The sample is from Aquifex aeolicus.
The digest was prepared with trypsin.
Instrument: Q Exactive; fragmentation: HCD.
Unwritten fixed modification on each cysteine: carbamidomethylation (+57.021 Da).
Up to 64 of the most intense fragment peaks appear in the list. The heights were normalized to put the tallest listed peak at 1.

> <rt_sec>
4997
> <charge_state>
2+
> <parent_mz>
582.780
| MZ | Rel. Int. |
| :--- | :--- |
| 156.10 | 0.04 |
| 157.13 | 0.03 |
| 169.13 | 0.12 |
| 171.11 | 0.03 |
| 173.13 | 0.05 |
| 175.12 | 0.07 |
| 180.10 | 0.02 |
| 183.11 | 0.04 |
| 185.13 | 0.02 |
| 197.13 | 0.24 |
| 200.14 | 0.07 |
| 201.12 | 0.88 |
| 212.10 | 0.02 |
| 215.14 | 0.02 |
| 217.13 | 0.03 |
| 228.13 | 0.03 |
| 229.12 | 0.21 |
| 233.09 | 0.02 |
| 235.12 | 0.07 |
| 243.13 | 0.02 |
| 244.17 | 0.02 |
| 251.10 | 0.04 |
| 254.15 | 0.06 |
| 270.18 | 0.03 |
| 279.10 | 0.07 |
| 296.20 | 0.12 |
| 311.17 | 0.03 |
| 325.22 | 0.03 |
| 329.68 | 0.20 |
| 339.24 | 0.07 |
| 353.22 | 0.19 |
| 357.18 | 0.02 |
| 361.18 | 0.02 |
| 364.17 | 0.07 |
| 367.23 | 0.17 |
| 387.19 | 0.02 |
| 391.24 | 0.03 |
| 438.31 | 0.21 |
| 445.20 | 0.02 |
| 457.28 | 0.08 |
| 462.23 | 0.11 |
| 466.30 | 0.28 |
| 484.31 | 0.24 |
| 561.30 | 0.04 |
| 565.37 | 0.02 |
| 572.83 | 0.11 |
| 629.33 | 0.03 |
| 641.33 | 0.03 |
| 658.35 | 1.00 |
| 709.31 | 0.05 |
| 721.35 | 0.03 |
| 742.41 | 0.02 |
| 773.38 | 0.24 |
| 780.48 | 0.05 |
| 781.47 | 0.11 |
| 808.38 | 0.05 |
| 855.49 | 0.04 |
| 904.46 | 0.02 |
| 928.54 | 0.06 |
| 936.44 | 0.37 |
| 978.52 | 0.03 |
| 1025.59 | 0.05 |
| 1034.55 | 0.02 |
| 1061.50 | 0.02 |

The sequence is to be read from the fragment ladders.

The precursor ion (m/z 582.780, charge 2+) has a neutral mass of 1163.545 Da.

Stepping through the y ions from the C-terminus, beginning from water plus a proton (19.018):
y1 175.12: +156.10 = R
y? 361.18: +186.06 = a gap, perhaps W, or A + D, or E + G
y? 462.23: +101.05 = T
y? 561.30: +99.07 = V
y? 658.35: +97.05 = P
y? 773.38: +115.03 = D
y? 936.44: +163.06 = Y
Gap from the last y ion to MH+: 228.11 = a gap, perhaps D + L/I, or E + V, or M + P

Sequence with mass gaps: {228.11}YDPVT{186.06}R.

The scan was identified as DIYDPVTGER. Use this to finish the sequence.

Gap 228.11 -> DI (228.111)
Gap 186.06 -> GE (186.064)
Total: 1163.546 Da calculated, 1163.545 Da from the precursor.

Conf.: very strong, 99%
Fragment ions: 175.12 -> y1 | 361.18 -> y3 | 462.23 -> y4 | 561.30 -> y5 | 658.35 -> y6 | 329.68 -> y6 2+ | 773.38 -> y7 | 387.19 -> y7 2+ | 936.44 -> y8 | 229.12 -> b2 | 445.20 -> y4-NH3 | 641.33 -> y6-NH3 | 201.12 -> a2 | 169.13 -> PV-CO internal | 197.13 -> PV internal | 251.10 -> YD-CO internal | 279.10 -> YD internal